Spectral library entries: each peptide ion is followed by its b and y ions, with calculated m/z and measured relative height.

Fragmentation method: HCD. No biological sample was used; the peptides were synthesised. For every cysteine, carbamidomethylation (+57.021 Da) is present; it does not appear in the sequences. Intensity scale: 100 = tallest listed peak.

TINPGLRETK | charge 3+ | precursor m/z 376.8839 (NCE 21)
* 147.1128 <1> = y1
* 215.1390 <11> = b2
* 248.1605 <5> = y2
* 329.1819 <1> = b3
* 352.2085 <2> = y6^2
* 400.7349 <32> = y7^2
* 457.7563 <100> = y8^2
* 514.2984 <12> = y9^2
* 703.4097 <3> = y6
* 800.4625 <3> = y7

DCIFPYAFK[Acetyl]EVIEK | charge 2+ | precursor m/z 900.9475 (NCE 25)
* 147.1128 <1> = y1
* 276.0649 <35> = b2
* 276.1554 <2> = y2
* 389.1489 <56> = b3
* 488.3079 <2> = y4
* 536.2173 <15> = b4
* 617.3505 <3> = y5
* 633.3425 <20> = y10^2
* 706.8766 <23> = y11^2
* 787.4560 <3> = y6
* 867.3705 <2> = b7
* 934.5244 <8> = y7
* 1005.5615 <7> = y8
* 1014.4390 <1> = b8
* 1168.6249 <4> = y9
* 1265.6776 <100> = y10
* 1412.7460 <27> = y11
* 1525.8301 <4> = y12

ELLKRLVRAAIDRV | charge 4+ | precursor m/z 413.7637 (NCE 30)
* 390.2473 <18> = y10^3
* 432.9456 <65> = y11^3
* 450.2747 <5> = y8^2
* 470.6403 <100> = y12^3
* 506.8167 <8> = y9^2
* 508.3350 <22> = y13^3

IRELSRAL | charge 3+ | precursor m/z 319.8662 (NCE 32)
* 132.1019 <16> = y1
* 203.1390 <10> = y2
* 270.1924 <32> = b2
* 359.2401 <16> = y3
* 378.2298 <12> = b6^2
* 399.2350 <32> = b3
* 413.7483 <14> = b7^2
* 422.7536 <54> = y7^2
* 446.2722 <100> = y4
* 512.3191 <8> = b4
* 559.3562 <11> = y5

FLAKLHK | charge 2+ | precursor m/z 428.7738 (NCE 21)
* 147.1128 <25> = y1
* 261.1598 <35> = b2
* 284.1717 <5> = y2
* 298.6976 <8> = y5^2
* 332.1969 <5> = b3
* 355.2396 <17> = y6^2
* 397.2558 <8> = y3
* 525.3508 <10> = y4
* 573.3759 <4> = b5
* 596.3879 <100> = y5
* 709.4719 <14> = y6
* 710.4348 <30> = b6

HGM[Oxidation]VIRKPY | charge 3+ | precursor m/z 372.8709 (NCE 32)
* 171.5652 <4> = b3^2
* 182.0812 <100> = y1
* 195.0876 <62> = b2
* 279.1339 <84> = y2
* 338.7107 <11> = y5^2
* 342.1230 <25> = b3
* 355.6920 <12> = b6^2
* 388.2449 <66> = y6^2
* 407.2289 <11> = y3
* 419.7394 <59> = b7^2
* 441.1915 <25> = b4
* 468.2658 <11> = b8^2
* 490.2733 <31> = y8^2
* 563.3300 <29> = y4
* 676.4141 <27> = y5
* 775.4825 <20> = y6

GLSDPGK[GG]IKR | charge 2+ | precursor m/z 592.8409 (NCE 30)
* 171.1128 <16> = b2
* 175.1190 <7> = y1
* 258.1448 <4> = b3
* 303.2139 <3> = y2
* 373.1718 <5> = b4
* 406.7587 <100> = y6^2
* 416.2980 <3> = y3
* 464.2722 <8> = y7^2
* 507.7882 <22> = y8^2
* 564.3302 <5> = y9^2
* 715.4573 <4> = y5
* 812.5101 <50> = y6
* 927.5370 <6> = y7
* 1014.5691 <16> = y8

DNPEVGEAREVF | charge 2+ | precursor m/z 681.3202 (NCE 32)
* 166.0863 <13> = y1
* 230.0771 <27> = b2
* 265.1547 <2> = y2
* 327.1299 <7> = b3
* 456.1725 <18> = b4
* 550.2984 <6> = y4
* 555.2409 <3> = b5
* 566.7853 <52> = y10^2
* 621.3355 <25> = y5
* 750.3781 <9> = y6
* 807.3995 <100> = y7
* 906.4680 <60> = y8
* 1035.5105 <18> = y9
* 1097.4858 <4> = b10
* 1132.5634 <20> = y10
* 1196.5542 <1> = b11

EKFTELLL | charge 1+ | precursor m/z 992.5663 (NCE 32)
* 245.1860 <10> = y2
* 258.1448 <53> = b2
* 358.2700 <5> = y3
* 405.2133 <94> = b3
* 506.2609 <38> = b4
* 635.3035 <59> = b5
* 748.3876 <100> = b6
* 861.4716 <76> = b7
* 863.5237 <5> = y7

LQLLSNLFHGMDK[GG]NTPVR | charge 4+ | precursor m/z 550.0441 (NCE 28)
* 175.1190 <14> = y1
* 186.1237 <4> = y3^2
* 242.1499 <100> = b2
* 274.1874 <2> = y2
* 315.1700 <5> = y7^3
* 355.2340 <21> = b3
* 371.2401 <56> = y3
* 414.7379 <9> = y6^2
* 468.3181 <2> = b4
* 472.2878 <18> = y4
* 472.5665 <1> = y11^3
* 510.2611 <1> = y12^3
* 537.7717 <1> = y8^2
* 548.2755 <2> = y13^3
* 555.3501 <1> = b5
* 566.2824 <5> = y9^2
* 577.2861 <15> = y14^3
* 586.3307 <15> = y5
* 609.6454 <8> = b15^3
* 614.9808 <23> = y15^3
* 634.8118 <17> = y10^2
* 641.9963 <2> = b16^3
* 652.6755 <26> = y16^3
* 669.3930 <2> = b6
* 708.3461 <15> = y11^2
* 764.8881 <9> = y12^2
* 821.9095 <12> = y13^2
* 828.4686 <3> = y6
* 865.4256 <80> = y14^2
* 913.9645 <2> = b15^2
* 921.9676 <17> = y15^2
* 943.4955 <2> = y7
* 1131.5575 <3> = y9

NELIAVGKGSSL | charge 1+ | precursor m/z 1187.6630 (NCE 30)
* 244.0928 <35> = b2
* 357.1768 <84> = b3
* 470.2609 <49> = b4
* 491.2824 <40> = y5
* 541.2980 <67> = b5
* 548.3038 <100> = y6
* 640.3665 <18> = b6
* 647.3723 <41> = y7
* 697.3879 <7> = b7
* 718.4094 <57> = y8
* 831.4935 <16> = y9
* 882.5043 <20> = b9
* 944.5775 <11> = y10
* 969.5364 <12> = b10

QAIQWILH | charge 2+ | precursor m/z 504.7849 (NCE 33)
* 156.0768 <100> = y1
* 200.1030 <15> = b2
* 269.1608 <58> = y2
* 313.1870 <14> = b3
* 348.6950 <2> = y5^2
* 382.2449 <21> = y3
* 405.2371 <2> = y6^2
* 441.2456 <1> = b4
* 568.3242 <35> = y4
* 696.3828 <17> = y5
* 809.4669 <13> = y6
* 880.5040 <4> = y7

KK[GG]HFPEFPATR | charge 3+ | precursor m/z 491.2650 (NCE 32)
* 175.1190 <9> = y1
* 222.6319 <16> = y4^2
* 254.6532 <6> = b3^2
* 276.1666 <3> = y2
* 296.1661 <3> = y5^2
* 328.1874 <6> = b4^2
* 347.2037 <10> = y3
* 371.2401 <6> = b2
* 376.7137 <5> = b5^2
* 409.2138 <31> = y7^2
* 441.2350 <15> = b6^2
* 444.2565 <100> = y4
* 482.7480 <2> = y8^2
* 508.2990 <32> = b3
* 514.7692 <7> = b7^2
* 591.3250 <56> = y5
* 655.3674 <31> = b4
* 672.3464 <1> = y10^2
* 720.3675 <30> = y6
* 817.4203 <48> = y7
* 881.4628 <5> = b6
* 964.4887 <3> = y8
* 1028.5312 <2> = b7

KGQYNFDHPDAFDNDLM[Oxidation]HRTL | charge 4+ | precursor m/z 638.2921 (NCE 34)
* 132.1019 <8> = y1
* 186.1237 <9> = b2
* 233.1496 <6> = y2
* 263.6584 <29> = y4^2
* 314.1823 <10> = b3
* 337.1761 <16> = y5^2
* 389.2507 <44> = y3
* 393.7182 <21> = y6^2
* 425.1914 <1> = b11^3
* 451.2317 <5> = y7^2
* 477.2456 <9> = b4
* 495.7250 <18> = b8^2
* 508.2531 <12> = y8^2
* 520.9086 <14> = y13^3
* 526.3096 <100> = y4
* 544.2514 <2> = b9^2
* 565.7666 <6> = y9^2
* 588.9131 <1> = b15^3
* 591.2885 <6> = b5
* 601.7649 <35> = b10^2
* 637.2834 <41> = b11^2
* 639.3008 <11> = y10^2
* 673.3450 <50> = y5
* 674.8193 <14> = y11^2
* 691.9743 <4> = y17^3
* 710.8177 <19> = b12^2
* 732.3328 <10> = y12^2
* 738.3569 <5> = b6
* 746.3287 <4> = y18^3
* 768.3311 <40> = b13^2
* 773.3397 <2> = b19^3
* 780.8592 <21> = y13^2
* 786.4291 <11> = y6
* 808.0221 <2> = y20^3
* 825.3526 <12> = b14^2
* 849.3887 <4> = y14^2
* 853.3839 <44> = b7
* 882.8661 <40> = b15^2
* 901.4560 <5> = y7
* 990.4428 <29> = b8
* 1015.4990 <4> = y8
* 1087.4956 <5> = b9
* 1130.5259 <2> = y9